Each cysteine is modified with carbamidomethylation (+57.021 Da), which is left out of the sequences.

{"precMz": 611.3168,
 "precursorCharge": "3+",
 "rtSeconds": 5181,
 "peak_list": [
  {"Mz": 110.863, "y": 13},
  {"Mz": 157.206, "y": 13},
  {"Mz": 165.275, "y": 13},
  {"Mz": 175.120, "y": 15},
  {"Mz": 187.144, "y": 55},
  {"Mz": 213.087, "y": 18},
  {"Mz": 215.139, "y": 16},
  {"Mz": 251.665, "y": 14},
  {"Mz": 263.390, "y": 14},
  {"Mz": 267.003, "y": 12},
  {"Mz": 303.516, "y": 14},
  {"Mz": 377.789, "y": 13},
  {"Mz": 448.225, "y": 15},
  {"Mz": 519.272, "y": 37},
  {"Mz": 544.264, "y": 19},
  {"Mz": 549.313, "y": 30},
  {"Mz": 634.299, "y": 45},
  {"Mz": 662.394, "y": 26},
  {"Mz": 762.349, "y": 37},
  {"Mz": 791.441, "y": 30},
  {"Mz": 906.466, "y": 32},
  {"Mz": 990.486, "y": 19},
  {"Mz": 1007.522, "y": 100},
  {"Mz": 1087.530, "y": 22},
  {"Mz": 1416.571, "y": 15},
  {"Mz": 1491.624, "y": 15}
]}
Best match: LAQVYGLPDLQDACLR [strong, 90%]
Mods: only the fixed ones | Molecular formula: C80H130N22O25S | Monoisotopic mass: 1830.9298 Da | Precursor mass error: -0.7 ppm | Bond coverage: 7 of 15 | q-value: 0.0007 | Measured neutral mass: 1830.929 Da
Ions assigned:
175.120 → y1
448.225 → y3
519.272 → y4
544.264 → y9++
634.299 → y5
762.349 → y6
990.486 → y8
1087.530 → y9

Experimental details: The sample derives from Rattus norvegicus. enzyme=trypsin. The peptide ions were fragmented by HCD; the mass spectrometer was Orbitrap Exploris 480.